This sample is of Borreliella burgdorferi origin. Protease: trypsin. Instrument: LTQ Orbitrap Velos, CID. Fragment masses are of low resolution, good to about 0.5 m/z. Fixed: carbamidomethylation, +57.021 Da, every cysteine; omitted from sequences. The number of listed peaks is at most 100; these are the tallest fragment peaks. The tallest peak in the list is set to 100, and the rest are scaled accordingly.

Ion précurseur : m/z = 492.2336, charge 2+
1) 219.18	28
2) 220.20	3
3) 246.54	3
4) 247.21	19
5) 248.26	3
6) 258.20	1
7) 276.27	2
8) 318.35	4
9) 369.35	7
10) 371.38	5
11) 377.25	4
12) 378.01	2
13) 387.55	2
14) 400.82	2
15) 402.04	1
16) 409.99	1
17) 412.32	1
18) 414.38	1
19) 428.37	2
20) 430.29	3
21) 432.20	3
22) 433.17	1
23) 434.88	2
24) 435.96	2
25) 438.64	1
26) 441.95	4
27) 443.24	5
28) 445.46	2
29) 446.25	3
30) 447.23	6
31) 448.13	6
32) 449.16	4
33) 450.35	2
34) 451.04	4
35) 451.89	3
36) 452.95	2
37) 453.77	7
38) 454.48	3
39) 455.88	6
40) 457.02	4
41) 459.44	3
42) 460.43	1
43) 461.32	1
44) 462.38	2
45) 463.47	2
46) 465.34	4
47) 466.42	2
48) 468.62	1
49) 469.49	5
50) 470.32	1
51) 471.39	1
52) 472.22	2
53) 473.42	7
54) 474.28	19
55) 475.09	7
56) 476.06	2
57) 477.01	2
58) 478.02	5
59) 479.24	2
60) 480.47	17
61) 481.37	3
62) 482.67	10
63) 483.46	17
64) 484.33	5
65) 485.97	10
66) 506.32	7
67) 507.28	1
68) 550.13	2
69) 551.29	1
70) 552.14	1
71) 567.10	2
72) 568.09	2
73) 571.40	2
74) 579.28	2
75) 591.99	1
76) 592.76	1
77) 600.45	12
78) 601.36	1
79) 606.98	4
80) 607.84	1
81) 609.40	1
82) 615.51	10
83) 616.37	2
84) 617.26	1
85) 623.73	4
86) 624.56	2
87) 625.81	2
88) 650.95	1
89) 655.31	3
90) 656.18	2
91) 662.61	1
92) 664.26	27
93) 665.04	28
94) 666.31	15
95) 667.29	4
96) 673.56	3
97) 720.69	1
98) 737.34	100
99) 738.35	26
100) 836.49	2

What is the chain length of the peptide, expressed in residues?
It contains 8 residues.

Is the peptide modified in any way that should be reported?
No, nothing to report.

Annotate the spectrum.
y3 +TTR	377.25
y4 +E	506.32
y5 +C	666.31
y6 +A	737.34
b2 +FV	247.21
a2	219.18
precursor-H2O^2	483.46
y4 iso1	507.28
y5 iso1	667.29
y6 iso1	738.35

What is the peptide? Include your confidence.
{"FVACETTR": "high, 99%"}

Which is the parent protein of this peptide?
6.6 kDa lipoprotein (Q57472), residues 15 to 22.

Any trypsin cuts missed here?
No.

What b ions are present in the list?
b2.

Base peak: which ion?
m/z 737.34 represents y6, namely the last 6 residues (ACETTR), charge 1+.